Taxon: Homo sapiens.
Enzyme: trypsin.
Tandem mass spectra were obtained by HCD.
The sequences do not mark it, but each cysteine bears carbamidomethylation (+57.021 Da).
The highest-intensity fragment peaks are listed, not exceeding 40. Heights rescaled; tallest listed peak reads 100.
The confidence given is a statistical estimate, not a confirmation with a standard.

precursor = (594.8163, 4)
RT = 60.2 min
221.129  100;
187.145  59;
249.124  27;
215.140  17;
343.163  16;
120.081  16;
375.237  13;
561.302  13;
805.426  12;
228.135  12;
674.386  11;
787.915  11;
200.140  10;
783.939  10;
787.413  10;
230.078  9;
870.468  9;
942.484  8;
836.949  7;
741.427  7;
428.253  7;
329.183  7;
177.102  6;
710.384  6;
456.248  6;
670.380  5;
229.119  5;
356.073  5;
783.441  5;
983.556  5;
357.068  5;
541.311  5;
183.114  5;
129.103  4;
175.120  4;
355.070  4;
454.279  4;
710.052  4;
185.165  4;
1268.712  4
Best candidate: TFLDNLVNFEKLHMIADTVR (90%)
From protein: Rap guanine nucleotide exchange factor 5 (RAPGEF5, Q92565)
Taxon: Homo sapiens
Precursor neutral mass: 2375.236 Da
Fragment assignments:
F immonium 120.081
y1 175.120
internal NL-28 200.140
a2 221.129
internal NL 228.135
internal LD 229.119
internal DN 230.078
b2 249.124
y6-17^2 329.183
internal LDN 343.163
y3 375.237
internal LDNL 456.248
y5 561.302
y6 674.386
y18^3 710.052
y18^3 iso1 710.384
y13^2 787.413
y13^2 iso1 787.915
y7 805.426
y14^2 836.949
y8 942.484